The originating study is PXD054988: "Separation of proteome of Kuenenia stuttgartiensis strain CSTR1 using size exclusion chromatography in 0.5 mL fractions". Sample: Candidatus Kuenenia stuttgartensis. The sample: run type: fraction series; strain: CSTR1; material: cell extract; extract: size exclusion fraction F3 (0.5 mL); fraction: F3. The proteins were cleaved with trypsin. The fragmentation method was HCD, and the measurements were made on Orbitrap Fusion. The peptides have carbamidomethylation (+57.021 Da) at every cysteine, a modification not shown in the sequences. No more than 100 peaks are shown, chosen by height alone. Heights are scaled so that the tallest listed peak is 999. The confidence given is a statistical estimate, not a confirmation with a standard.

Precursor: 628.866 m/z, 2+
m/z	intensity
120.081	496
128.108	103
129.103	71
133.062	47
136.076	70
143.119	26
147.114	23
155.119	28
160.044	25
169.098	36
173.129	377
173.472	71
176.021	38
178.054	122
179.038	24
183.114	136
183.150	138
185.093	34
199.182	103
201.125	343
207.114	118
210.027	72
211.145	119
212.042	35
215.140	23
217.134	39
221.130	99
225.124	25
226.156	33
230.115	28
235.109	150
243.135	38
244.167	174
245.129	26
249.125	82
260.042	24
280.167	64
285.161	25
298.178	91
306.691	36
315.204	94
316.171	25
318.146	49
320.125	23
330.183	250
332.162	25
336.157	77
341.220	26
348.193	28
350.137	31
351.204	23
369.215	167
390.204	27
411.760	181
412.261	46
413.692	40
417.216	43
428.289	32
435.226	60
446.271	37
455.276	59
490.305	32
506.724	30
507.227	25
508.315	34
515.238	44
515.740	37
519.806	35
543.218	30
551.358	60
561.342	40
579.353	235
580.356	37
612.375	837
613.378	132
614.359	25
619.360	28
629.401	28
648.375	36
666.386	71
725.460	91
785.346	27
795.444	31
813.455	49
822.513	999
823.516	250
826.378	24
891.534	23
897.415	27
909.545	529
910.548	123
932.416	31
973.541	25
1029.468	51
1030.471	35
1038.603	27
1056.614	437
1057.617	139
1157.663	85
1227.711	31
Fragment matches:
y1	147.114
y2	244.167
y3	315.204
y4	428.289
y6	612.375
y6^2	306.691
y7	725.460
y8	822.513
y8^2	411.760
y9	909.545
y9^2	455.276
y10	1056.614
y11	1157.663
b2	201.125
b3	348.193
b4	435.226
y1-18	129.103
y2-18	226.156
y3-17	298.178
y9-18	891.534
y9-18^2	446.271
y10-18	1038.603
y10-18^2	519.806
b2-18	183.114
b3-18	330.183
b4-18	417.216
a2	173.129
internal-AP	169.098
internal-PL-28	183.150
internal-SP	185.093
internal-FS-28	207.114
internal-PL	211.145
internal-TF-28	221.130
internal-FS	235.109
internal-TF	249.125
internal-TFS-18	318.146
internal-FSP	332.162
internal-TFS	336.157
internal-PSLA	369.215
internal-PLPSL	508.315
internal-PLPSLA	579.353
imm. F	120.081
y8^2 iso1	412.261
internal-PLPSLA iso1	580.356
y6 iso1	613.378
y8 iso1	823.516
y9 iso1	910.548
y10 iso1	1057.617
Possible sequences:
- VTFSPLPSLAPK (prob. 0.99)
Share of listed intensity explained: 79%; Cleavages seen: 10 of 11; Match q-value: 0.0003; Observed mass: 1255.717 Da; Residues the ladder does not order: P7-S8